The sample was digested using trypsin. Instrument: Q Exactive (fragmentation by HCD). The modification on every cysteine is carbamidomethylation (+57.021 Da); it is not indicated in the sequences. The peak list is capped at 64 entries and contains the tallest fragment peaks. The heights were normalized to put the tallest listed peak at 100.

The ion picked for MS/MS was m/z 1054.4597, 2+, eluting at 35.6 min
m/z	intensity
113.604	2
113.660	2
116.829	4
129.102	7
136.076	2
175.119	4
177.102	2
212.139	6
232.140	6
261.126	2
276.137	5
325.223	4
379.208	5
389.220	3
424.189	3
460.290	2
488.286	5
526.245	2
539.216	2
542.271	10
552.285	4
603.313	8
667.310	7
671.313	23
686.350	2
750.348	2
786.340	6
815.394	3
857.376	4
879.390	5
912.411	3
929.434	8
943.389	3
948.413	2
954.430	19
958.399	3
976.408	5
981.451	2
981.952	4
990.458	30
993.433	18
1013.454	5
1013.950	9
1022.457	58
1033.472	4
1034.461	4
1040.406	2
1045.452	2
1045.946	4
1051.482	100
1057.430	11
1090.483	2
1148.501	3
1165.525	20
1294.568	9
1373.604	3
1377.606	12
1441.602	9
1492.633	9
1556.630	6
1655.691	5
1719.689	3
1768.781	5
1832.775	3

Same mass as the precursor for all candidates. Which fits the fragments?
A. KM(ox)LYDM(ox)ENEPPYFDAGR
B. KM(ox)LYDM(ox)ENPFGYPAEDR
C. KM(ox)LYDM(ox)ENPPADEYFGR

KM(ox)LYDM(ox)ENPPADEYFGR, choice C.

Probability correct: 99%
Identified fragments:
136.076,imm(Y)
175.119,y1+
212.139,b2-CH4SO+
232.140,y2+
261.126,M(ox)L internal
276.137,b2+
325.223,b3-CH4SO+
379.208,y3+
389.220,b3+
424.189,M(ox)LY internal
488.286,b4-CH4SO+
526.245,y9++
539.216,M(ox)LYD internal
542.271,y4+
552.285,b4+
603.313,b5-CH4SO+
667.310,b5+
671.313,y5+
750.348,b6-CH4SO+
786.340,y6+
857.376,y7+
879.390,b7-CH4SO+
943.389,b7+
954.430,y8+
958.399,b16-H2O++
993.433,b8-CH4SO+
1022.457,precursor-CH4SO++
1033.472,y9-H2O+
1034.461,y9-NH3+
1040.406,b8-NH3+
1045.452,precursor-H2O++
1045.946,precursor-NH3++
1051.482,y9+
1057.430,b8+
1090.483,b9-CH4SO+
1148.501,y10-NH3+
1165.525,y10+
1294.568,y11+
1373.604,b12-CH4SO+
1377.606,y12-CH4SO+
1441.602,y12+
1492.633,y13-CH4SO+
1556.630,y13+
1655.691,y14-CH4SO+
1719.689,y14+
1768.781,y15-CH4SO+
1832.775,y15+